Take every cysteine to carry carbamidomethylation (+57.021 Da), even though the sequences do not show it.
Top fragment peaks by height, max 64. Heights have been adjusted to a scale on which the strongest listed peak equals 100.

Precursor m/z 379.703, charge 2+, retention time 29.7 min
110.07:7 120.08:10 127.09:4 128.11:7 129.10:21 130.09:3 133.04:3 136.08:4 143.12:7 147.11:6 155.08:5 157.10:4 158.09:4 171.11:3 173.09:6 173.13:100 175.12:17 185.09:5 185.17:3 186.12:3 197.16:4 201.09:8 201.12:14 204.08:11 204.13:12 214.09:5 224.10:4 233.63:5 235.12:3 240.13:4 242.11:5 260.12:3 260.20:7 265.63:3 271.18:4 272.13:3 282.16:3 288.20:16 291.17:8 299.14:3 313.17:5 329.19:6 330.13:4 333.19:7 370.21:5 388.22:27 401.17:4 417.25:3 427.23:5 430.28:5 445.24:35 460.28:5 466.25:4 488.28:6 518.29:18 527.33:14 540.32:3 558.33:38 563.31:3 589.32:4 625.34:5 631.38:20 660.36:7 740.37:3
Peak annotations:
- y1, 175.12
- y2, 288.20
- y5, 527.33
- a2, 204.08
- y4, 430.28
- y2-NH3, 271.18
- y1-NH3, 158.09
- a1, 133.04
ID: CAPAALR (prob. 90%)
PTMs: only the fixed ones
Calculated monoisotopic mass: 757.3905 Da
Intensity explained: 13%
Bonds covered: 4 of 6
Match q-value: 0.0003
Likely co-fragmented peptide: TVLGPSGK, charge 2, m/z 379.72; its peaks: y1 147.11, b2 201.12, y2 204.13, y3 291.17, y4 388.22, y5 445.24, y6 558.33

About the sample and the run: Source species: Mycobacterium tuberculosis H37Rv. Peptides were produced with trypsin as the protease. Spectra from Orbitrap Eclipse.